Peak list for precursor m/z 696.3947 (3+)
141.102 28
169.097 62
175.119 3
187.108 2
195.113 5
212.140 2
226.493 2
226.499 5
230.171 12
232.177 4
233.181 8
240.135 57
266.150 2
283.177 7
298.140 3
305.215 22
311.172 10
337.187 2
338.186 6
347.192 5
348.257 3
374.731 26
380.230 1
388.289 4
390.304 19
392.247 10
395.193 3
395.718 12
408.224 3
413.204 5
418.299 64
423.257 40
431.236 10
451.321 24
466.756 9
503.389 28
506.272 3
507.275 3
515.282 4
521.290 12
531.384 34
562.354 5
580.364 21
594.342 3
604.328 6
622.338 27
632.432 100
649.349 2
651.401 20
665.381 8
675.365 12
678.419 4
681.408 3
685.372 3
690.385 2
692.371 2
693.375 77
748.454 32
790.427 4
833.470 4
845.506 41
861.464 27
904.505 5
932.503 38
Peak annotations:
y1: 451.321
y2: 580.364
y3: 651.401
y4: 748.454
y4++: 374.731
y5: 845.506
y5++: 423.257
b1: 392.247
b2: 521.290
b3: 622.338
b4: 693.375
b5: 790.427
b6: 861.464
b7: 932.503
y2-H2O: 562.354
b3-H2O: 604.328
b4-H2O: 675.365
a3: 594.342
a4: 665.381
a6: 833.470
a7: 904.505
prec-H2O+++: 690.385
internal-AP-CO: 141.102
internal-AP: 169.097
internal-PP: 195.113
internal-APA: 240.135
internal-APP: 266.150
internal-PAE: 298.140
internal-APAA: 311.172
internal-PAAP: 337.187
internal-PPAE: 395.193
internal-PAAPA: 408.224
cleaved tag: 305.215
Candidate peptides: {"(+304.21)-SETAPAAPAAAPPAEK(+304.21)": "99%"}
Chemical formula: C80[13C]14H153N19[15N]4O29 | Theoretical neutral mass: 2086.1556 Da | Intensity explained: 64% | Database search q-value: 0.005 | Protein match: H1.2 linker histone, cluster member (H1f2, A0A0G2K654) | Position in protein: 2-17 | Protein's organism: Rattus norvegicus | Measured neutral mass: 2086.162 Da

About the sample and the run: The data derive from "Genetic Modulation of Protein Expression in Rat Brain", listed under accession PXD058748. Sample organism: Rattus norvegicus. Conditions of this sample: material: whole brain. The digesting enzyme was trypsin. Spectra were recorded on Orbitrap Fusion using HCD fragmentation.